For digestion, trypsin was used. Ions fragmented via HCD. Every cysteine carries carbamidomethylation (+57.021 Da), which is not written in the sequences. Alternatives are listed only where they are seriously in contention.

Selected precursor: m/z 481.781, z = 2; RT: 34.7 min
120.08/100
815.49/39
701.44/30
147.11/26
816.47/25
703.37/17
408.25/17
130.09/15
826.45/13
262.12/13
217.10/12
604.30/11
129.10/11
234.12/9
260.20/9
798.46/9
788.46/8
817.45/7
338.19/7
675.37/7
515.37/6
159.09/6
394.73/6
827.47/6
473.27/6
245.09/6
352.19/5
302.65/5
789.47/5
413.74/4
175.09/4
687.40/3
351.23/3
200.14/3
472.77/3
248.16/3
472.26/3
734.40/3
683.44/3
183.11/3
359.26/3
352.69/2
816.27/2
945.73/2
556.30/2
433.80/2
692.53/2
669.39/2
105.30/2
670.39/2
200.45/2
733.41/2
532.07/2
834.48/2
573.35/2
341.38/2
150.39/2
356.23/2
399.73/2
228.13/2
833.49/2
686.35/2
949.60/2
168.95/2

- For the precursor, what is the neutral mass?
  Applying (m/z − 1.00728) × 2 yields 961.547 Da.

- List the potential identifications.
    FNWRVIK (prob. 0.99)

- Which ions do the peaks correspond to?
  120.08 F immonium; 815.49 y6; 701.44 y5; 147.11 y1; 703.37 b5; 408.25 y6++; 130.09 y1-NH3; 262.12 b2; 604.30 b4; 129.10 y1-H2O; 234.12 a2; 260.20 y2; 798.46 y6-NH3; 675.37 a5; 515.37 y4; 159.09 W immonium; 473.27 parent-NH3++; 245.09 b2-NH3; 352.19 b5++; 302.65 b4++; 351.23 y5++; 359.26 y3; 556.30 internal NWRV; 399.73 y6-NH3++